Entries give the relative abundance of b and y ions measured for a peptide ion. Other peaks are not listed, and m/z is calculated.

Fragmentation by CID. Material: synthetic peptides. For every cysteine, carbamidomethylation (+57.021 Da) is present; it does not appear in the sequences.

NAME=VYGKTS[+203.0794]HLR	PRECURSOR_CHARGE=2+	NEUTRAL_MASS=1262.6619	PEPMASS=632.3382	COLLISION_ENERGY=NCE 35
# mz	I	label
263.139	14	b2+
288.203	11	y2+
320.160	11	b3+
425.262	16	y3+
448.255	25	b4+
472.762	8	y6++
488.740	2	b7++
501.272	88	y7++
545.282	10	b8++
549.303	12	b5+
582.804	64	y8++
715.373	19	y4+
816.421	100	y5+
839.415	4	b6+
944.516	4	y6+
976.473	6	b7+
1001.537	37	y7+
1089.557	17	b8+

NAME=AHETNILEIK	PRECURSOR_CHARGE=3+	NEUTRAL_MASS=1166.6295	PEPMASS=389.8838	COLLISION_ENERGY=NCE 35
# mz	I	label
130.602	2	y2++
147.113	5	y1+
195.123	1	y3++
251.665	16	y4++
260.197	12	y2+
277.122	11	b5++
308.207	9	y5++
333.664	55	b6++
415.753	2	y7++
439.194	1	b4+
454.727	5	b8++
502.324	100	y4+
511.269	2	b9++
553.237	41	b5+
615.408	7	y5+
666.321	19	b6+

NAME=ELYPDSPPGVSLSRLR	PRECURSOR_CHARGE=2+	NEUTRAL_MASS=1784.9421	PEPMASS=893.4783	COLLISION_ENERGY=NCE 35
# mz	I	label
492.801	3	y9++
541.327	8	y10++
584.844	100	y11++
690.883	6	y13++
705.309	1	b6+
731.452	3	y6+
772.415	3	y14++
828.957	17	y15++
984.595	3	y9+
1081.648	3	y10+
1168.680	3	y11+
1611.838	2	b15+

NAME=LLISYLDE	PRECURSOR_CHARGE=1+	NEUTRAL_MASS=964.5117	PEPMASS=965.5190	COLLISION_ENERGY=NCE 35
# mz	I	label
340.259	4	b3+
376.171	8	y3+
427.292	11	b4+
539.235	21	y4+
590.355	71	b5+
626.267	21	y5+
703.439	100	b6+
739.351	38	y6+
818.466	85	b7+
852.435	40	y7+

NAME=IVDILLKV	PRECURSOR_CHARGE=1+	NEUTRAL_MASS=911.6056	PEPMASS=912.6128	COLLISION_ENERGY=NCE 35
# mz	I	label
328.187	21	b3+
359.265	6	y3+
441.271	44	b4+
472.349	8	y4+
554.355	100	b5+
585.433	14	y5+
667.439	54	b6+
700.460	7	y6+
795.534	8	b7+

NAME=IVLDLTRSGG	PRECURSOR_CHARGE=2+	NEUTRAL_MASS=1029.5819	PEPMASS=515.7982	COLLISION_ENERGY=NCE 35
# mz	I	label
213.160	28	b2+
220.093	5	y3+
326.244	7	b3+
376.194	11	y4+
406.255	3	b7++
409.722	18	y8++
441.271	15	b4+
449.771	7	b8++
459.256	4	y9++
477.242	20	y5+
478.282	15	b9++
554.355	10	b5+
590.326	12	y6+
655.403	6	b6+
705.353	26	y7+
811.504	17	b7+
818.437	100	y8+
898.536	4	b8+
917.505	2	y9+